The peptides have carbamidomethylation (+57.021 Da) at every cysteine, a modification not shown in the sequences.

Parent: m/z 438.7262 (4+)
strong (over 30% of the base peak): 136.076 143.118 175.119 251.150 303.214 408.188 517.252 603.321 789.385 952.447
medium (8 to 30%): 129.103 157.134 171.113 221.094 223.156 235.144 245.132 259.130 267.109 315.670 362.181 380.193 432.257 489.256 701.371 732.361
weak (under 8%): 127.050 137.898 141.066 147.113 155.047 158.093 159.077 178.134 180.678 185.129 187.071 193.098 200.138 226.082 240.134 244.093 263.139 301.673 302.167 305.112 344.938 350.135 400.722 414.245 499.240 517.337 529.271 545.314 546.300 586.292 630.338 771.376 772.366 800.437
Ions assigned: 175.12 y(1) | 303.21 y(2) | 432.26 y(3) | 546.30 y(4) | 603.32 y(5) | 302.17 y(5)^2 | 732.36 y(6) | 789.39 y(7) | 952.45 y(8) | 251.15 b(2) | 380.19 b(3) | 517.25 b(4) | 259.13 b(4)^2 | 630.34 b(5) | 315.67 b(5)^2 | 701.37 b(6) | 800.44 b(7) | 400.72 b(7)^2 | 158.09 y(1)-17 | 414.25 y(3)-18 | 529.27 y(4)-17 | 586.29 y(5)-17 | 771.38 y(7)-18 | 772.37 y(7)-17 | 362.18 b(3)-18 | 499.24 b(4)-18 | 223.16 a(2) | 489.26 a(4) | 143.12 int AV-28 | 157.13 int IA-28 | 159.08 int GE-28 | 171.11 int AV | 185.13 int IA | 187.07 int GE | 193.10 int YG-28 | 221.09 int YG | 226.08 int NE-18 | 235.14 int VY-28 | 244.09 int NE | 263.14 int VY | 267.11 int EH | 350.14 int YGE | 136.08 Imm-Y
Proposed peptides:
1. HLEHIAVYGEGNEKR (99%)
PTMs: none
Molecular formula: C76H118N24O24
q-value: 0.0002
Precursor neutral mass: 1750.876 Da
Residues the ladder does not order: H1-L2

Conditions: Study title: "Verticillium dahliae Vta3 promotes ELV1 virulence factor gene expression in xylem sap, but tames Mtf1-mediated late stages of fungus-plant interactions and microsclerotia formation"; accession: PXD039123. Biological source: Verticillium dahliae JR2. The sample: strain: JR2; material: mycelium; medium: potato dextrose medium; time: 5 days growth; extract: GFP-Trap pull-down eluate. The peptides result from digestion with trypsin. What were the spectra measured on? Q Exactive HF. Fragments with a clear isotope pattern were recalculated as singly charged ions.